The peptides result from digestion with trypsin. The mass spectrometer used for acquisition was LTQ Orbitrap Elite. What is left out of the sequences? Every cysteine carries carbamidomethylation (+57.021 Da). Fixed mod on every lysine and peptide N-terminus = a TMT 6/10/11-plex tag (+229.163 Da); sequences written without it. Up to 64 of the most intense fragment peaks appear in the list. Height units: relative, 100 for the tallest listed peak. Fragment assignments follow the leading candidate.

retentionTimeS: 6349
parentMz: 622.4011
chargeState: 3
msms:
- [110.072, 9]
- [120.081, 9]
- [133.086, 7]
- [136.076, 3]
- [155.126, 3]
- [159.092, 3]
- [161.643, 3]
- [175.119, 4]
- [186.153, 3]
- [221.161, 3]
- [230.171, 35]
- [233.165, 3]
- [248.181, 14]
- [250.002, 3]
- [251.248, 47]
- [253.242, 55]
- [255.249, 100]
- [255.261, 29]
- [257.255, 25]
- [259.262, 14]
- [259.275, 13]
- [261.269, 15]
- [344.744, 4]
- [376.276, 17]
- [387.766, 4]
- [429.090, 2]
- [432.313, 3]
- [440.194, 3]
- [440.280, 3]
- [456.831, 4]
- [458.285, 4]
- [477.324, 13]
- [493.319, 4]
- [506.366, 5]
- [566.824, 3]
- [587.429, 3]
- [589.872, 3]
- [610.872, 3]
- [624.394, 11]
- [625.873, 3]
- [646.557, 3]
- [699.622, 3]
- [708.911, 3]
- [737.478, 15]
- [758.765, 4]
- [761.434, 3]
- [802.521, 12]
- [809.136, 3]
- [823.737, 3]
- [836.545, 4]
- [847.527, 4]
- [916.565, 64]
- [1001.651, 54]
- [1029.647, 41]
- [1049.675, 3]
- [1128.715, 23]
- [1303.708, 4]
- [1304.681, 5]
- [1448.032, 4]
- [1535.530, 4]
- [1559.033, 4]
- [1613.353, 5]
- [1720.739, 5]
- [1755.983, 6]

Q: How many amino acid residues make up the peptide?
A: Residues: 10.

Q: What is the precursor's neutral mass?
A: From (m/z − 1.00728) × 3 we get 1864.181 Da.

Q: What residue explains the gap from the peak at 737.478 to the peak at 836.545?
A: A difference of 99.067 is observed; it matches valine (V), residue mass 99.068.

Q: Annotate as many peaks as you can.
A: 376.276 is y1, 477.324 is y2, 624.394 is y3, 737.478 is y4, 836.545 is y5, 587.429 is b1, 344.744 is b2++, 802.521 is b3, 916.565 is b4, 1029.647 is b5, 1128.715 is b6, 1001.651 is a5, 120.081 is immonium F, 230.171 is intact tag

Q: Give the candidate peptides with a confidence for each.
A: KTNNLVLFTK [very high]

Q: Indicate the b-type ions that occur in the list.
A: b1, b2, b3, b4, b5 and b6.

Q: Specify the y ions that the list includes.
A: y1, y2, y3, y4 and y5.